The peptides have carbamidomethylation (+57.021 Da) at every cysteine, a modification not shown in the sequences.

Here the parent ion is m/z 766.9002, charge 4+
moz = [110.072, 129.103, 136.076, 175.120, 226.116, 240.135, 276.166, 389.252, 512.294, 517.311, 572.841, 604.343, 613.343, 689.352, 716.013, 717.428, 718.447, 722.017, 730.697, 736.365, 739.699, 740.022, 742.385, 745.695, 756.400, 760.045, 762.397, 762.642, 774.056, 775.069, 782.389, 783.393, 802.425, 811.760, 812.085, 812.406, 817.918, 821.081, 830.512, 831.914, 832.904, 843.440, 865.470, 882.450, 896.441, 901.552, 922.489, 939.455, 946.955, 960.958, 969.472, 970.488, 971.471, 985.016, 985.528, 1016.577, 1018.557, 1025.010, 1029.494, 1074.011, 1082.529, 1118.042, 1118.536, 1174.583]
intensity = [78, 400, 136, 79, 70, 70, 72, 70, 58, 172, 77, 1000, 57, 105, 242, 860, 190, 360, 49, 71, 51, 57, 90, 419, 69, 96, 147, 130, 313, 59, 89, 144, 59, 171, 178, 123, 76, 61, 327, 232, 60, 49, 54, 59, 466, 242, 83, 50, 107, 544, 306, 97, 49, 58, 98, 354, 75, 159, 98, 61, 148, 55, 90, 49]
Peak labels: nothing assigned
Proposed peptides: none found
Neutral mass: 3063.572 Da

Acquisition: Organisms in this study: Anolis carolinensis and Pogona vitticeps. Sample details: material: back skin. Cleavage enzyme: trypsin. Instrument: Orbitrap Exploris 480 (fragmentation by HCD).